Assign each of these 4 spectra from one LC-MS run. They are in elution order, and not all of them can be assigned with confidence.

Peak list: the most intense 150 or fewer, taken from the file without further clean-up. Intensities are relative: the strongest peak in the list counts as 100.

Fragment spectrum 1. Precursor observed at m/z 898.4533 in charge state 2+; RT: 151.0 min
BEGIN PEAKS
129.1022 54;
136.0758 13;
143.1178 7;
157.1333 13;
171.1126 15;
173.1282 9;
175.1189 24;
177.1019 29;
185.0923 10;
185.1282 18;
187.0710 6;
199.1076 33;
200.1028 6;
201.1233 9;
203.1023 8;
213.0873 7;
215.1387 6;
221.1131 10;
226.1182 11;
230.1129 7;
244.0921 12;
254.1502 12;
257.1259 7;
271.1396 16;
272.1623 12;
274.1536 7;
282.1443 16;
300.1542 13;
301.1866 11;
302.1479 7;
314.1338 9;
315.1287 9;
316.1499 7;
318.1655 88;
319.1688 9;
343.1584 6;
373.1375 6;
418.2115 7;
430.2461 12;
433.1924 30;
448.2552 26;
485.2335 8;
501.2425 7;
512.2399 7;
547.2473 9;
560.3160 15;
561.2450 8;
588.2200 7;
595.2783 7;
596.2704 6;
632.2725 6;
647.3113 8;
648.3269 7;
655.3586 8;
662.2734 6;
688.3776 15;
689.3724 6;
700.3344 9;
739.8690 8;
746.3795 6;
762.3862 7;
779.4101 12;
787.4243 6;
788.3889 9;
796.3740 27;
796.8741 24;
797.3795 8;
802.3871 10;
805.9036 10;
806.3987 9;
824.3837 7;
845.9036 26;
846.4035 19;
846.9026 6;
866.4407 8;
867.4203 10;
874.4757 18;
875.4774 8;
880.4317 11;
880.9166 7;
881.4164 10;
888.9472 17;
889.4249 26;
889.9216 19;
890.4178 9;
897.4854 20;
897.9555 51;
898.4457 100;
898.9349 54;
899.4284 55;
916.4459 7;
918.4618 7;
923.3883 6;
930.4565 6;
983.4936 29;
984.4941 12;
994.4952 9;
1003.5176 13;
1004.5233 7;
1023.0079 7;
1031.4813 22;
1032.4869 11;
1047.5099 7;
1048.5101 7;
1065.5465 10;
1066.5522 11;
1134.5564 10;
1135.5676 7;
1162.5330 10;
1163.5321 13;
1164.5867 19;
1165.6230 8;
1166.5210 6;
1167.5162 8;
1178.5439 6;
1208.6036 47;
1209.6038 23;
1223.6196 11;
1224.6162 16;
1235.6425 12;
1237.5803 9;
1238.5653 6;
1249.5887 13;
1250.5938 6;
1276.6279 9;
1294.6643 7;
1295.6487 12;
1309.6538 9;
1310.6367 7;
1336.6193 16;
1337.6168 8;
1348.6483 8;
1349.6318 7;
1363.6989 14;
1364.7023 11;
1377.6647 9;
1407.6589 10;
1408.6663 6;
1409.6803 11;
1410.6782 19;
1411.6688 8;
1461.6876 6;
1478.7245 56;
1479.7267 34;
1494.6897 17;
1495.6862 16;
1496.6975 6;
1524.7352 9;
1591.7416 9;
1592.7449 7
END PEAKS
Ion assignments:
m/z 221.1131: y2 +TT
m/z 318.1655: y3 +P
m/z 433.1924: y4 +D
m/z 561.2450: y5 +Q
m/z 802.3871: y8 +GLA
m/z 930.4565: y9 +Q
m/z 1348.6483: y13
m/z 301.1866: b3 +ATK
m/z 448.2552: b4 +F
m/z 779.4101: b7 +PSF
m/z 866.4407: b8 +S
m/z 994.4952: b9 +Q
m/z 1235.6425: b12 +GLA
m/z 1363.6989: b13 +Q
m/z 1478.7245: b14 +D
m/z 739.8690: b14²⁺
m/z 788.3889: b15²⁺ +P
m/z 203.1023: y2-H2O
m/z 300.1542: y3-H2O
m/z 430.2461: b4-H2O
m/z 762.3862: b7-NH3
m/z 1461.6876: b14-NH3
m/z 898.4457: prec²⁺
m/z 314.1338: internal DPT
m/z 315.1287: internal AQD
m/z 547.2473: internal PSFSQ
m/z 319.1688: y3 M+1
m/z 1364.7023: b13 M+1
m/z 1479.7267: b14 M+1
Candidate: ATKFPSFSQGLAQDPTT - strong
Mods: none | Monoisotopic mass: 1794.8788 Da | Explained intensity: 26% | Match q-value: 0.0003 | Peptide ends: one end was not made by the enzyme

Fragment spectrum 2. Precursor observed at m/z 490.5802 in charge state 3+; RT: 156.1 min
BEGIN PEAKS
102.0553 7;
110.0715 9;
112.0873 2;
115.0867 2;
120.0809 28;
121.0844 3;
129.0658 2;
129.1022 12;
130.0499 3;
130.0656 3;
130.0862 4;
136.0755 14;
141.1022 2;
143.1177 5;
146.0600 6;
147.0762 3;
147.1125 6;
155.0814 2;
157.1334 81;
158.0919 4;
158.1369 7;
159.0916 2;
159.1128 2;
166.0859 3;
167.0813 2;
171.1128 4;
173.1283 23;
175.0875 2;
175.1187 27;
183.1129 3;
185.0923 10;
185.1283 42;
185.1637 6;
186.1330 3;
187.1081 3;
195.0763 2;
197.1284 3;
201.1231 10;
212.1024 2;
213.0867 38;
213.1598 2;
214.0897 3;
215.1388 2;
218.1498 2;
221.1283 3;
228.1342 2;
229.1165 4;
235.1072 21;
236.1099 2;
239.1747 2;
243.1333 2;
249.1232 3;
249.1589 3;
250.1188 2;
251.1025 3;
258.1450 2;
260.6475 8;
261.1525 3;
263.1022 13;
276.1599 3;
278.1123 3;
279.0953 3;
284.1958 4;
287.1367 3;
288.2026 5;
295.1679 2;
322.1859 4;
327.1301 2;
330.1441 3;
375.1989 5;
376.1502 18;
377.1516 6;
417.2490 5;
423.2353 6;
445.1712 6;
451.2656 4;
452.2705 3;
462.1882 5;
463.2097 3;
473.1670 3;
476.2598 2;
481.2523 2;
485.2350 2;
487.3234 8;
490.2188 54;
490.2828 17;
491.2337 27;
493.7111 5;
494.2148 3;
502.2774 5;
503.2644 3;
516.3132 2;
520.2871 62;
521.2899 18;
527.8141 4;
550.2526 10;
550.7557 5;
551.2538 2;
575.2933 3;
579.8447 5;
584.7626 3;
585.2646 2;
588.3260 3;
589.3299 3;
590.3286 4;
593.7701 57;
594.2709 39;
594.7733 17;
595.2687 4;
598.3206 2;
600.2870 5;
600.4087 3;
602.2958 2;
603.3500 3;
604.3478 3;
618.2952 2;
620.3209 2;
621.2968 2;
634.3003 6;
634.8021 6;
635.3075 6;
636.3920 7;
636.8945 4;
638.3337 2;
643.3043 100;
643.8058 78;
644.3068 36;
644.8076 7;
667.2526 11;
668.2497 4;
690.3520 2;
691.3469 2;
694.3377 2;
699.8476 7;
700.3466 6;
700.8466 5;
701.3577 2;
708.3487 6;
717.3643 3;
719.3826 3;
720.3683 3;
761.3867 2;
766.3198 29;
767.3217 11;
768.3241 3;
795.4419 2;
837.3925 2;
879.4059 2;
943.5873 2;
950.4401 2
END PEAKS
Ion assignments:
m/z 175.1187: y1 +R
m/z 322.1859: y2 +F
m/z 423.2353: y3 +T
m/z 520.2871: y4 +P
m/z 260.6475: y4²⁺
m/z 635.3075: y5 +D
m/z 493.7111: y8²⁺ +AE(+21.98)E
m/z 550.2526: y9²⁺ +L
m/z 593.7701: y10²⁺ +S
m/z 643.3043: y11²⁺ +V
m/z 699.8476: y12²⁺ +L
m/z 185.1283: b2 +AL
m/z 284.1958: b3 +V
m/z 950.4401: b9
m/z 158.0919: y1-NH3
m/z 502.2774: y4-H2O
m/z 503.2644: y4-NH3
m/z 618.2952: y5-NH3
m/z 584.7626: y10-H2O²⁺
m/z 634.3003: y11-H2O²⁺
m/z 157.1334: a2
m/z 159.1128: internal VS-CO
m/z 173.1283: internal SL-CO
m/z 183.1129: internal SL-H2O
m/z 185.0923: internal DP-CO
m/z 185.1637: internal LV-CO
m/z 187.1081: internal VS
m/z 201.1231: internal SL
m/z 213.0867: internal DP
m/z 213.1598: internal LV
m/z 221.1283: internal TF-CO
m/z 249.1232: internal TF
m/z 102.0553: imm E
m/z 112.0873: imm R-NH3
m/z 120.0809: imm F
m/z 121.0844: imm F M+1
m/z 158.1369: a2 M+1
m/z 186.1330: b2 M+1
m/z 214.0897: internal DP M+1
m/z 494.2148: y8²⁺ M+1
m/z 521.2899: y4 M+1
m/z 550.7557: y9²⁺ M+1
m/z 551.2538: y9²⁺ M+2
m/z 585.2646: y10-H2O²⁺ M+1
m/z 594.2709: y10²⁺ M+1
m/z 594.7733: y10²⁺ M+2
m/z 634.8021: y11-H2O²⁺ M+1
m/z 643.8058: y11²⁺ M+1
m/z 644.3068: y11²⁺ M+2
m/z 644.8076: y11²⁺ M+3
m/z 700.3466: y12²⁺ M+1
m/z 700.8466: y12²⁺ M+2
Candidate: ALVSLAEEDPTFR, carrying a sodium ion in place of a proton (+21.982 Da) at an undetermined site - strong

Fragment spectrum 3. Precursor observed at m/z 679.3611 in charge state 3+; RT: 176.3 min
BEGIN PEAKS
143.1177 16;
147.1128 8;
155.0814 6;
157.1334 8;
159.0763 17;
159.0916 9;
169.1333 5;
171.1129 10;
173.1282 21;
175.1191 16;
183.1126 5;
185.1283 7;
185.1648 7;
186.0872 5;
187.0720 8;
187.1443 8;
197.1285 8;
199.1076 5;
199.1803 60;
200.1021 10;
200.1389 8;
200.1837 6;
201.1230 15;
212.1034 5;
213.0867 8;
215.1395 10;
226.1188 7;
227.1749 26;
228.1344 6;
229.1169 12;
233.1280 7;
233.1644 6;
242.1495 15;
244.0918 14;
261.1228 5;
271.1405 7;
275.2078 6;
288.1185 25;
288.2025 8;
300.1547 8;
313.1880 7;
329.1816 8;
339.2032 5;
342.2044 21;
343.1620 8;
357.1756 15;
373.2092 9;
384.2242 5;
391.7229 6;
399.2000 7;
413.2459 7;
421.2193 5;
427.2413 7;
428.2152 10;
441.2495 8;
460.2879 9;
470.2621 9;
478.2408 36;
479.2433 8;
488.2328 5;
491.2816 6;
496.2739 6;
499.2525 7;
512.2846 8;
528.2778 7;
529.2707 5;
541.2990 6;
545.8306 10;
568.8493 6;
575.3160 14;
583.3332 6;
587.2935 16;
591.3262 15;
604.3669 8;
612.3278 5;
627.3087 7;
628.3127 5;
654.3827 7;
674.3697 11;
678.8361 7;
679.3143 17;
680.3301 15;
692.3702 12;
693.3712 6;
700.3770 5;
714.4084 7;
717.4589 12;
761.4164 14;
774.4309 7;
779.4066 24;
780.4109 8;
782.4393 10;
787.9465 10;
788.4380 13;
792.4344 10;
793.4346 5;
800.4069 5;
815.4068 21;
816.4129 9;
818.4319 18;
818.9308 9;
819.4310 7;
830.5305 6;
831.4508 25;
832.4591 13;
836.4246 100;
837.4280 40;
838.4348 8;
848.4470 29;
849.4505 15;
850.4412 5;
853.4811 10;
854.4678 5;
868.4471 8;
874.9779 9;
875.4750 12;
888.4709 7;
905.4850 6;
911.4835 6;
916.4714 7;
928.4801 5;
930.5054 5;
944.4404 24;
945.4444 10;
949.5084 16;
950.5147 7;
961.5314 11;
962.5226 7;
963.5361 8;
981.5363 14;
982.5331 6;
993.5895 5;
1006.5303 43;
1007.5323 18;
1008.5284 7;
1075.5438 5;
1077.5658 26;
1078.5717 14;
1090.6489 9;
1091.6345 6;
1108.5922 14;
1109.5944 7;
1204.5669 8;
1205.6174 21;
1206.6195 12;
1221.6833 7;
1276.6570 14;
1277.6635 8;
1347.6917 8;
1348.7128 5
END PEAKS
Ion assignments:
m/z 175.1191: y1 +R
m/z 460.2879: y4 +SVV
m/z 575.3160: y5 +D
m/z 761.4164: y7 +SV
m/z 848.4470: y8 +S
m/z 961.5314: y9 +I
m/z 1108.5922: y10 +F
m/z 1221.6833: y11 +I
m/z 818.4319: y15²⁺
m/z 874.9779: y16²⁺ +I
m/z 159.0763: b2 +TG
m/z 288.1185: b3 +E
m/z 928.4801: b9
m/z 1075.5438: b10 +F
m/z 329.1816: y6-NH3²⁺
m/z 930.5054: y17-H2O²⁺
m/z 529.2707: b10-H2O²⁺
m/z 818.9308: y15²⁺ M+1
m/z 819.4310: y15²⁺ M+2
m/z 849.4505: y8 M+1
m/z 875.4750: y16²⁺ M+1
m/z 1109.5944: y10 M+1
Candidate: TGEIGDGK(+57.02)IFISSVDSVVR - weak or TGEIGD(+57.02)GKIFISSVDSVVR - very weak

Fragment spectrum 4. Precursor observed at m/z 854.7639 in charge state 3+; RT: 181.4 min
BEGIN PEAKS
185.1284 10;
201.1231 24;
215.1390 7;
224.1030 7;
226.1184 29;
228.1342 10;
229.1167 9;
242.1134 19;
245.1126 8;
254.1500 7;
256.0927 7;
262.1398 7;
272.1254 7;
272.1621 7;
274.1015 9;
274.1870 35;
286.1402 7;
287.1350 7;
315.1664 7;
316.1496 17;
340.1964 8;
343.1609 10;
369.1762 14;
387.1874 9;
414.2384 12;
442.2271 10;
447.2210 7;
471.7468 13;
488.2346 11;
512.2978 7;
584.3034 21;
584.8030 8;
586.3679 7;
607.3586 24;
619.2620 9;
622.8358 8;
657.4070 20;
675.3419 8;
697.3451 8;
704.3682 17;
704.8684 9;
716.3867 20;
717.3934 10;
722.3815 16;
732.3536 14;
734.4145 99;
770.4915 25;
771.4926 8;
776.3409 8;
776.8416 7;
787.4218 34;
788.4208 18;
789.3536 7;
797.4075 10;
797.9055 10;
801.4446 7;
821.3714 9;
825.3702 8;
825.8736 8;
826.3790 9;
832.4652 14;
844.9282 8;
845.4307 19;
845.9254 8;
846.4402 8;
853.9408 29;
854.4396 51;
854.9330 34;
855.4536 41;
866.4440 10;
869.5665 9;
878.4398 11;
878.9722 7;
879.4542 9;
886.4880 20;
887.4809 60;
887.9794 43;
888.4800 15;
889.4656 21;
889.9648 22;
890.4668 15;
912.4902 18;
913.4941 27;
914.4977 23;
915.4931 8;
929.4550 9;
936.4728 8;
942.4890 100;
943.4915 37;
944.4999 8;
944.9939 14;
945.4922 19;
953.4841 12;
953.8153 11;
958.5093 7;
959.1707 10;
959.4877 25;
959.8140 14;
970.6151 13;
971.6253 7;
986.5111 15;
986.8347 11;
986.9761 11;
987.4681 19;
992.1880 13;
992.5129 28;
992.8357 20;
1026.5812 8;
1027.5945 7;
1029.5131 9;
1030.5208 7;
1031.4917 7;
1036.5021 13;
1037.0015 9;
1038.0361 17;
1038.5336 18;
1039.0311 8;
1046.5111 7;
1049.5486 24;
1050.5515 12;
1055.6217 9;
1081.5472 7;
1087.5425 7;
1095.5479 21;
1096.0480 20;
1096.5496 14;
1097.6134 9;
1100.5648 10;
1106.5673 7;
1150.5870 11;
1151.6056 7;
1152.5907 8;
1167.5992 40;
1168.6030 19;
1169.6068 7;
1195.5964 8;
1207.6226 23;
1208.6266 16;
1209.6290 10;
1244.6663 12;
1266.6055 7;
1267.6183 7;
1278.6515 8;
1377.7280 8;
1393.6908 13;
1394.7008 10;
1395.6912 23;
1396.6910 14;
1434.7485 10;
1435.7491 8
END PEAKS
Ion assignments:
m/z 274.1870: y2 +VR
m/z 619.2620: y5 +DDD
m/z 732.3536: y6 +I
m/z 845.4307: y7 +L
m/z 942.4890: y8 +P
m/z 471.7468: y8²⁺
m/z 1167.5992: y10 +PQ
m/z 584.3034: y10²⁺
m/z 1377.7280: y12 +PL
m/z 1434.7485: y13 +G
m/z 887.4809: y16²⁺ +PNK
m/z 944.9939: y17²⁺ +D
m/z 1038.0361: y18²⁺ +W
m/z 1095.5479: y19²⁺ +D
m/z 1195.5964: y21²⁺ +SL
m/z 797.4075: y21³⁺
m/z 488.2346: b5
m/z 789.3536: b7 +WD
m/z 1395.6912: b13
m/z 1087.5425: b20²⁺
m/z 1150.5870: y10-NH3
m/z 878.9722: y16-NH3²⁺
m/z 1029.5131: y18-NH3²⁺
m/z 242.1134: b3-H2O
m/z 316.1496: internal SLD
m/z 340.1964: internal PNK
m/z 607.3586: internal PNKGPL
m/z 584.8030: y10²⁺ M+1
m/z 846.4402: y7 M+1
m/z 887.9794: y16²⁺ M+1
m/z 888.4800: y16²⁺ M+2
m/z 943.4915: y8 M+1
m/z 944.4999: y8 M+2
m/z 945.4922: y17²⁺ M+1
m/z 1038.5336: y18²⁺ M+1
m/z 1039.0311: y18²⁺ M+2
m/z 1096.0480: y19²⁺ M+1
m/z 1096.5496: y19²⁺ M+2
m/z 1168.6030: y10 M+1
m/z 1169.6068: y10 M+2
m/z 1396.6910: b13 M+1
m/z 1435.7491: y13 M+1
Candidate: ATSLDWDPNKGPLPQPLIDDDVR - very strong
Mods: none | Monoisotopic mass: 2561.2762 Da | Explained intensity: 35% | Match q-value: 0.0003 | Peptide ends: one end was not made by the enzyme

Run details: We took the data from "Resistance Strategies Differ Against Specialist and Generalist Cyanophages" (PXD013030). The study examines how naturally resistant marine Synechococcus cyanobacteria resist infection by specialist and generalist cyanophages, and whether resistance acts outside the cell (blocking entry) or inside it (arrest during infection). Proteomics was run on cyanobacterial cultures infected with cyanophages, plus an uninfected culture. Conditions of this sample: organism: Synechococcus; treatment: cyanophage infection. The digestion used trypsin. Fragmentation by HCD; spectra measured on Q Exactive.